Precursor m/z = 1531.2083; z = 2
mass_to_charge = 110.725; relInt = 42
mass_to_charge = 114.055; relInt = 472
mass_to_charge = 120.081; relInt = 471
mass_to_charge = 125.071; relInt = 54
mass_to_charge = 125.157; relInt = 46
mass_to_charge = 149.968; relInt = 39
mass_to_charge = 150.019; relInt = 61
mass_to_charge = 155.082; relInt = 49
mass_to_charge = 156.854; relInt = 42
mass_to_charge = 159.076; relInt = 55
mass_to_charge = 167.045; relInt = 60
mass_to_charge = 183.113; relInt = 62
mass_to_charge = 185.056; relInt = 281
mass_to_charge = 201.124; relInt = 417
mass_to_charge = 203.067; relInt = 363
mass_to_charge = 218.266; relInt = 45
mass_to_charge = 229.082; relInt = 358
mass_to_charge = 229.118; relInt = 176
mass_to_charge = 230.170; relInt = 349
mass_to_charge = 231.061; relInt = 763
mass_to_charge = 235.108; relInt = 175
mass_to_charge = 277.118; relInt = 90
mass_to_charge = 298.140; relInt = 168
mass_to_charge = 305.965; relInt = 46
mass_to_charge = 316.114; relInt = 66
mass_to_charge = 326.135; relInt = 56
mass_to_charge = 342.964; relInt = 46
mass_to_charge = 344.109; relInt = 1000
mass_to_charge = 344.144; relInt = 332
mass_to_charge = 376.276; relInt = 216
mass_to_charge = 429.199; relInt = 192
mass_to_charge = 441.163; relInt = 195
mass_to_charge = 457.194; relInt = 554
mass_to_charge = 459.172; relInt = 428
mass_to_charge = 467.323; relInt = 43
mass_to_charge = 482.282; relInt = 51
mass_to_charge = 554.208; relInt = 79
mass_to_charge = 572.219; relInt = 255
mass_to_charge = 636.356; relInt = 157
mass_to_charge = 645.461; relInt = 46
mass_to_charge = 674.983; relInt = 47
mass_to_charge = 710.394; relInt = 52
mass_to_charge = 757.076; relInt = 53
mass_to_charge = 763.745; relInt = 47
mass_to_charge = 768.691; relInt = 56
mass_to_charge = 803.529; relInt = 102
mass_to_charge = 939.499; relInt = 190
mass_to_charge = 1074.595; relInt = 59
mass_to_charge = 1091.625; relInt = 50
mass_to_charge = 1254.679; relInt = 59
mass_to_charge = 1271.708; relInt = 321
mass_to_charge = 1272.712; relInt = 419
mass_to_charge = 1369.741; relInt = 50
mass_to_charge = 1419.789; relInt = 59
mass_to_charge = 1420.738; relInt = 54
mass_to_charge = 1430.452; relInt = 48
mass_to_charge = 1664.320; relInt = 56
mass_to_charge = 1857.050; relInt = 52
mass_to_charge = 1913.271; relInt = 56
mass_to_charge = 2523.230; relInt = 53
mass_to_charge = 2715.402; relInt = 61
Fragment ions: 376.276 -> y1, 645.461 -> y3, 803.529 -> y5, 1091.625 -> y7, 114.055 -> b1, 229.082 -> b2, 344.109 -> b3, 457.194 -> b4, 572.219 -> b5, 1074.595 -> y7-NH3, 1271.708 -> y9-CH4SO, 554.208 -> b5-H2O, 316.114 -> a3, 429.199 -> a4, 344.144 -> int(DDL), 459.172 -> int(DDLD), 120.081 -> immonium F, 230.170 -> intact tag, 1272.712 -> y9-CH4SO iso1
Candidate: (+42.01)-ADDLDFETGDAGASATFPM(+15.99)QC(+57.02)SALRK(+229.16)
Estimated confidence: 90%
PTMs: acetylation on the N-terminus, oxidation on M19, carbamidomethylation on C21 and a TMT 6/10/11-plex tag on K26
Intensity explained: 56%
Bonds covered: 9 of 25
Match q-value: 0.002
Precursor neutral mass: 3060.402 Da
Residues the ladder does not order: F6-M19, Q20-C21, S22-A23, L24-R25

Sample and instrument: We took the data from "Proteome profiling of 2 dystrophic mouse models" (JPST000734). The biological material was derived from Mus musculus. The protease used was trypsin. The instrument was Q Exactive, and the fragmentation method was HCD.